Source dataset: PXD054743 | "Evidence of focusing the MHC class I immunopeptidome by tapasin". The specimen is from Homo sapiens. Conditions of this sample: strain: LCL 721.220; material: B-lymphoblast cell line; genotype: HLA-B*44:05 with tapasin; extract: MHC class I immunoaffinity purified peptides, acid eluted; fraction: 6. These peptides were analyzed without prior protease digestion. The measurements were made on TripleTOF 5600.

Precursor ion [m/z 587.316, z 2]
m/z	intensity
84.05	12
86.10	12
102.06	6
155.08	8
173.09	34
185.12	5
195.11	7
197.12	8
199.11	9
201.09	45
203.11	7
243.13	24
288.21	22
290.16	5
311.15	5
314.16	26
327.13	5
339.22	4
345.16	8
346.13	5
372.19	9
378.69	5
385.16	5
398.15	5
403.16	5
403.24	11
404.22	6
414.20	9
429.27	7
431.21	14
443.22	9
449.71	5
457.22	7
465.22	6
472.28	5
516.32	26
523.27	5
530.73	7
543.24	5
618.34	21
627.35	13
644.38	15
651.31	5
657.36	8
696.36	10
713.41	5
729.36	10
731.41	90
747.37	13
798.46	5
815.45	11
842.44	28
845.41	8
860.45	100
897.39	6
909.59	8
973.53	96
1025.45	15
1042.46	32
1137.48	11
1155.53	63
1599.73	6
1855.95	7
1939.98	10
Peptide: AEIESQIDRI, strong
Mods: none
Matched intensity: 50%
Backbone bonds with an ion: 7 of 9
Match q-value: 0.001
Neutral mass: 1172.617 Da
Order not fixed by the main ion series: A1-E2, R9-I10
Assignments:
* 86.10 = immonium L/I
* 173.09 = a2
* 201.09 = b2
* 288.21 = y2
* 403.24 = y3
* 443.22 = b4
* 516.32 = y4
* 627.35 = y5-NH3
* 644.38 = y5
* 731.41 = y6
* 842.44 = y7-H2O
* 860.45 = y7
* 973.53 = y8